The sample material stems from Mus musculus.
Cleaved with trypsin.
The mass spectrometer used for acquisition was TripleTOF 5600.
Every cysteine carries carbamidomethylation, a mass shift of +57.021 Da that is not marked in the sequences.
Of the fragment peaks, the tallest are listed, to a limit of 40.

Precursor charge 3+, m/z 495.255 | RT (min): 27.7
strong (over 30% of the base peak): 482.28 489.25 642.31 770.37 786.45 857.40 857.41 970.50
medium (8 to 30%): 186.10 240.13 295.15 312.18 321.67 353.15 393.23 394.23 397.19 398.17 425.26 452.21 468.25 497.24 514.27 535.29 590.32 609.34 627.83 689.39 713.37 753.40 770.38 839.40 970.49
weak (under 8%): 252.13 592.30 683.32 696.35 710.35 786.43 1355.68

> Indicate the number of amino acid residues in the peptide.
The peptide is 14 residues long.

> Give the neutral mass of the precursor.
It comes to 1482.743 Da, via (m/z − 1.00728) × 3.

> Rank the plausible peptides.
1. QTANVLSGACGLHR, high

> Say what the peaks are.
[(295.15, "y2-NH3"), (312.18, "y2"), (397.19, "b4-H2O"), (398.17, "b4-NH3"), (425.26, "y3"), (482.28, "y4"), (489.25, "p-H2O+++"), (497.24, "b5-NH3"), (514.27, "b5"), (592.30, "y11++"), (609.34, "b6-H2O"), (627.83, "y12++"), (642.31, "y5"), (753.40, "b8-H2O"), (770.37, "y7"), (839.40, "y8-H2O"), (857.41, "y8"), (970.49, "y9"), (1355.68, "y13")]

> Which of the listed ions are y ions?
y2, y3, y4, y5, y7, y8, y9, y11, y12 and y13.

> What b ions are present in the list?
b5.